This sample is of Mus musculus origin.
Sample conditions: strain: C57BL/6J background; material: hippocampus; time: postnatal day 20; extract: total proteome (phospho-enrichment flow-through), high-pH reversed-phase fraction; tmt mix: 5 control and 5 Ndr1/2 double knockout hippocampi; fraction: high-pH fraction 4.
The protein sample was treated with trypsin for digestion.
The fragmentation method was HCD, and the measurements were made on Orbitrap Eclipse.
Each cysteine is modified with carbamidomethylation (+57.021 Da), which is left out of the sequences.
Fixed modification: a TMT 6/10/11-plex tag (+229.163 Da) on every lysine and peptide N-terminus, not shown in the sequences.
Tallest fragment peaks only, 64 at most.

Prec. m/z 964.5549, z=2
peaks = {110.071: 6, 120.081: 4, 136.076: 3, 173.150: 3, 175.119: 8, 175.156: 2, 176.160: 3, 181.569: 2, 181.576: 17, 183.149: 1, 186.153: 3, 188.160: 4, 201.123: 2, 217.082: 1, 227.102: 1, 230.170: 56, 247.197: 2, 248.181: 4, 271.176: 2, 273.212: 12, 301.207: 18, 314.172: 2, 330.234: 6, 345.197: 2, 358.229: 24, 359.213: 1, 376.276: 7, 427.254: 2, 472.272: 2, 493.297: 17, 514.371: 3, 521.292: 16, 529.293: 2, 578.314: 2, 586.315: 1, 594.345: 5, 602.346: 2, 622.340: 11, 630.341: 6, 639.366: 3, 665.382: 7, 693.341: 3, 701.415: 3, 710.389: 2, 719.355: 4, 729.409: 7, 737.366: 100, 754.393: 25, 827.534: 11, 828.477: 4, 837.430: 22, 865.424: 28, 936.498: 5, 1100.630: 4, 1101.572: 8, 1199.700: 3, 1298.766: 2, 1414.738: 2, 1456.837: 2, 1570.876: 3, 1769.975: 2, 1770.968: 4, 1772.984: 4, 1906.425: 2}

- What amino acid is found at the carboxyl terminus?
  R = arginine.

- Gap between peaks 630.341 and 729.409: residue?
  That is a gap of 99.068, so it matches valine (V) (residue mass 99.068).

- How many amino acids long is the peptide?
  16 residues in total.

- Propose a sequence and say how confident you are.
  QNGTVVGTDIAELLLR
Estimated confidence: 99%
Other contenders: none

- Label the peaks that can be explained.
  175.119 [y1]; 230.170 [intact tag]; 271.176 [y2-NH3]; 330.234 [a1]; 358.229 [b1]; 472.272 [b2]; 514.371 [y4]; 529.293 [b3]; 602.346 [a4]; 630.341 [b4]; 701.415 [a5]; 729.409 [b5]; 827.534 [y7]; 828.477 [b6]; 1100.630 [y10]; 1101.572 [b9]; 1199.700 [y11]; 1298.766 [y12]; 1414.738 [b12]; 1456.837 [y14]; 1570.876 [y15]

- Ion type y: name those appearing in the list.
  y1, y4, y7, y10, y11, y12, y14 and y15.

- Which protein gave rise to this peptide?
  Protein transport protein Sec16A (Sec16a, E9QAT4), residues 1562 to 1577.